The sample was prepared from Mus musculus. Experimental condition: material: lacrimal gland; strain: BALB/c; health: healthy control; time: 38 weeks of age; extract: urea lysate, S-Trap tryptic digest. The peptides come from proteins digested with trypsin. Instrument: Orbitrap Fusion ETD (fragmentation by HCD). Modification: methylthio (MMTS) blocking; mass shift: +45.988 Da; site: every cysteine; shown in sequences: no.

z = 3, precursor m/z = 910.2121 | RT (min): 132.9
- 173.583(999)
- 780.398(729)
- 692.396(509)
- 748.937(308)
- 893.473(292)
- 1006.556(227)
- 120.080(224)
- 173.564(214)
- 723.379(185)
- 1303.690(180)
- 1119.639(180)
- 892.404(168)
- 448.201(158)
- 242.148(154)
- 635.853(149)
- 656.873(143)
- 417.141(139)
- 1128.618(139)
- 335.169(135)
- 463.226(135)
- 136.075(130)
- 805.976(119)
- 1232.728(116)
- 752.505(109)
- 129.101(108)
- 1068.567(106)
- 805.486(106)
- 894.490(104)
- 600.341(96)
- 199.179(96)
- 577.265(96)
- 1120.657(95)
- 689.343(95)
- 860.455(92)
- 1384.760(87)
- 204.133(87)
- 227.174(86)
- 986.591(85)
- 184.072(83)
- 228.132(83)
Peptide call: VQDAFAAAKLLALALIILLGFIQMGK, 90%
Molecular formula: C130H218N30O31S
Calculated monoisotopic mass: 2727.6125 Da
Bond coverage: 14 of 25
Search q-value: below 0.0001
Source protein: Large neutral amino acids transporter small subunit 1 (Slc7a5, Q9Z127)
Taxon: Mus musculus
Peak labels: 120.080 immonium F, 129.101 y1-H2O, 199.179 int(LL-CO), 204.133 y2, 227.174 int(LL), 228.132 b2, 242.148 int(IQ), 335.169 y3, 463.226 y4, 600.341 b12²⁺, 656.873 b13²⁺, 692.396 b14²⁺, 723.379 y6, 748.937 b15²⁺, 780.398 y7, 805.486 b16²⁺, 893.473 y8, 1006.556 y9, 1119.639 y10, 1128.618 b11, 1232.728 y11